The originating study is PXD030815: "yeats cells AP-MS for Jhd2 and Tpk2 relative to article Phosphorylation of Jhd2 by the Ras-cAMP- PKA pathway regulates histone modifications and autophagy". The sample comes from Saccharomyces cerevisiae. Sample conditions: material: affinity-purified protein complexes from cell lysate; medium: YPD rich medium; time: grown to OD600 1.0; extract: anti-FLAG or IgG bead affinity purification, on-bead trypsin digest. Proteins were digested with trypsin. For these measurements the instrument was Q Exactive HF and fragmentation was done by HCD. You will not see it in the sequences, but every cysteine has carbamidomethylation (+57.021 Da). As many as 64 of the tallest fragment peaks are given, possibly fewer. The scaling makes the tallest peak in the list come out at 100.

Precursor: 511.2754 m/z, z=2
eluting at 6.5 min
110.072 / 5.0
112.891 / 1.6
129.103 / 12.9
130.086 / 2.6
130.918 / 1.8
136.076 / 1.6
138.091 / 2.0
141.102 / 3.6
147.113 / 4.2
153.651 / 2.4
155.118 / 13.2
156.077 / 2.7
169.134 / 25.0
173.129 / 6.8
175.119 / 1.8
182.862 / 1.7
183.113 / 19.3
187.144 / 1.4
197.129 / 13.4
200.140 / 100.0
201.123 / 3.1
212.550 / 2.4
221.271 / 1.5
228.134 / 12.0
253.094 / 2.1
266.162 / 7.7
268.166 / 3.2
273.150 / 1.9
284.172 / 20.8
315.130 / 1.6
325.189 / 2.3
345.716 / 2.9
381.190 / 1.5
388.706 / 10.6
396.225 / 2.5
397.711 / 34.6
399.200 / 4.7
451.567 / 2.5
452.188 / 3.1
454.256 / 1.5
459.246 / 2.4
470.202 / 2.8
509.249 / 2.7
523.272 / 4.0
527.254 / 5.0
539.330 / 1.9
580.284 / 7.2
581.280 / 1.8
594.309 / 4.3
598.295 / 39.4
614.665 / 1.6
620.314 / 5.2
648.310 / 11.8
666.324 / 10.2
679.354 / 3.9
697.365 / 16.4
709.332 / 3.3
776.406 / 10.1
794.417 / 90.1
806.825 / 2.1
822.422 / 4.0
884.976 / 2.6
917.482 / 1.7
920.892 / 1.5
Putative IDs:
1. NLPVAQDHK 99%
PTMs: none | Chemical formula: C44H72N14O14 | Calculated monoisotopic mass: 1020.5352 Da | Bond coverage: 8 of 8 | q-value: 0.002 | Protein match: Bifunctional purine biosynthetic protein ADE5,7 (ADE57, P07244) | Peptide ends: one end was not made by the enzyme
Ions assigned:
ion	m/z
a2	200.140
y7	794.417
y5	598.295
y7²⁺	397.711
int PV-CO	169.134
y2	284.172
y6	697.365
int PV	197.129
y1-H2O	129.103
b2	228.134
int PVAQDH	648.310
y7-H2O²⁺	388.706
y7-H2O	776.406
y2-H2O	266.162
y5-H2O	580.284
y4	527.254
imm. H	110.072
y3	399.200
y1	147.113
y6-H2O	679.354
int PVA	268.166
int AQDH	452.188
y4-H2O	509.249
y1-NH3	130.086
int PVAQ	396.225
b3	325.189
int DH	253.094
int AQD	315.130
y8²⁺	454.256
y3-H2O	381.190